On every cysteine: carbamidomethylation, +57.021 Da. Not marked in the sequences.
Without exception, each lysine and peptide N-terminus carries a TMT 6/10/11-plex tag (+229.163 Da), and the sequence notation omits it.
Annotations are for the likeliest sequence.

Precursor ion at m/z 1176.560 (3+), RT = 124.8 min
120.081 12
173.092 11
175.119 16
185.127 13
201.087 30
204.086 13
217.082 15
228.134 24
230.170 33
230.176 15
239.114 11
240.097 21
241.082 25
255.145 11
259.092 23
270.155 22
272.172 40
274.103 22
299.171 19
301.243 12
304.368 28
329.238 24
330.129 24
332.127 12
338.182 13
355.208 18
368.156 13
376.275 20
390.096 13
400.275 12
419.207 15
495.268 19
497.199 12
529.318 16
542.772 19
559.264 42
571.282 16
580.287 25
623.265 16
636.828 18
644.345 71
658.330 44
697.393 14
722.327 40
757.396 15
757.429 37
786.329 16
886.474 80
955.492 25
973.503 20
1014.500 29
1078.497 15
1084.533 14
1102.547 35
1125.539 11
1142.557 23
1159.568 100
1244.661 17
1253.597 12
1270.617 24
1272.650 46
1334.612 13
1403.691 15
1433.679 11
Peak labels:
| m/z | ion |
|---|---|
| 173.092 | int AE-CO |
| 175.119 | y1 |
| 201.087 | int AE |
| 217.082 | int ES |
| 228.134 | int VQ |
| 230.170 | cleaved tag |
| 241.082 | int EE-H2O |
| 255.145 | y2-NH3 |
| 259.092 | int EE |
| 272.172 | y2 |
| 274.103 | int SEG |
| 299.171 | int VQA |
| 301.243 | a1 |
| 329.238 | b1 |
| 330.129 | int AEE |
| 332.127 | int MAE |
| 355.208 | y3-CH4SO |
| 400.275 | b2 |
| 419.207 | y3 |
| 529.318 | b3 |
| 559.264 | y5-CH4SO |
| 623.265 | y5 |
| 644.345 | b4 |
| 722.327 | y6-CH4SO |
| 757.429 | b5 |
| 786.329 | y6 |
| 886.474 | b6 |
| 955.492 | b7-H2O |
| 973.503 | b7 |
| 1078.497 | y9-CH4SO |
| 1084.533 | b8-H2O |
| 1102.547 | b8 |
| 1159.568 | b9 |
| 1244.661 | a10 |
| 1272.650 | b10 |
| 1334.612 | y11-CH4SO |
| 1403.691 | b11 |
| 1433.679 | y12-CH4SO |
Rank 1: VAEDLESEGLMAEEVQAVQQQEVYGM(ox)M(ox)PR [0.99]
Modified residues: oxidation on M26 and oxidation on M27
Theoretical neutral mass: 3526.6469 Da
Share of listed intensity explained: 68%
Species: Homo sapiens

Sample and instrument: organism=Homo sapiens. Recorded for this sample: run type: fraction series; material: cells; fraction: 1. Proteins were proteolysed with trypsin. Acquisition: HCD on Q Exactive HF.